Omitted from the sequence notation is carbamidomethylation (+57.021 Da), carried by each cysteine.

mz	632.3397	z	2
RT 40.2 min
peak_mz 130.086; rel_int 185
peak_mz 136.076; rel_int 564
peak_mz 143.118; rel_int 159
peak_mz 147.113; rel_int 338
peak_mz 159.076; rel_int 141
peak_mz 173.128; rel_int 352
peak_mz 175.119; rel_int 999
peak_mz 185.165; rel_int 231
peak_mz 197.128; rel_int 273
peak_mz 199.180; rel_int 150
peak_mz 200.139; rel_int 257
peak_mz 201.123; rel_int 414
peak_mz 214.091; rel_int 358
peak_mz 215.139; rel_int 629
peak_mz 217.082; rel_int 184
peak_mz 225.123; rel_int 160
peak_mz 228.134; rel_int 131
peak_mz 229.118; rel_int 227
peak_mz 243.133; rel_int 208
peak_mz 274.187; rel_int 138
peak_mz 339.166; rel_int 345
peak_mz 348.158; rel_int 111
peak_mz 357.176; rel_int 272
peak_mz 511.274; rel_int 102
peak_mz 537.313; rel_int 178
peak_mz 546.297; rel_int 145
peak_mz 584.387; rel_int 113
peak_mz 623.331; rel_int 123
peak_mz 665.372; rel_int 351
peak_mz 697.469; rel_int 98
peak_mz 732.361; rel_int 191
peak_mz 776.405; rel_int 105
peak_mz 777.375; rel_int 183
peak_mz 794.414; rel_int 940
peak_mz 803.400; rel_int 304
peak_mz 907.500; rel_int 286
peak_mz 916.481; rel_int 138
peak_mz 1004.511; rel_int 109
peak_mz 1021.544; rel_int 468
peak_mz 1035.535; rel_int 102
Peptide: ELNIEQAYKR (confidence 0.99)
Chemical formula: C55H90N16O18; Theoretical neutral mass: 1262.6619 Da; Bonds covered: 6 of 9; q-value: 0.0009; Precursor neutral mass: 1262.665 Da; Order taken from the database: E1-L2, A7-K9
Fragment ions:
mz,ion
136.08,Y immonium
175.12,y1
200.14,internal LN-CO
215.14,a2
225.12,b2-H2O
228.13,internal LN
243.13,b2
339.17,b3-H2O
357.18,b3
511.27,y8++
537.31,y4
623.33,precursor-H2O++
665.37,y5
776.41,y6-H2O
794.41,y6
907.50,y7
1004.51,y8-NH3
1021.54,y8

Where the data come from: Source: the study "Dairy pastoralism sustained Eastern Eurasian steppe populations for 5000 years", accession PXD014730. Ancient dental calculus from individuals at archaeological sites in the Eastern Eurasian steppe was analysed by shotgun proteomics to detect dietary milk proteins. The aim was to date the onset of ruminant and horse dairying across about 5000 years. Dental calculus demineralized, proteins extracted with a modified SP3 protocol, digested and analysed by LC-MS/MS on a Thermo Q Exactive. Conditions of this sample: organism: Homo sapiens (ancient); material: dental calculus; extract: demineralized, SP3 protein extraction. Enzyme: trypsin. Spectrometer: Q Exactive.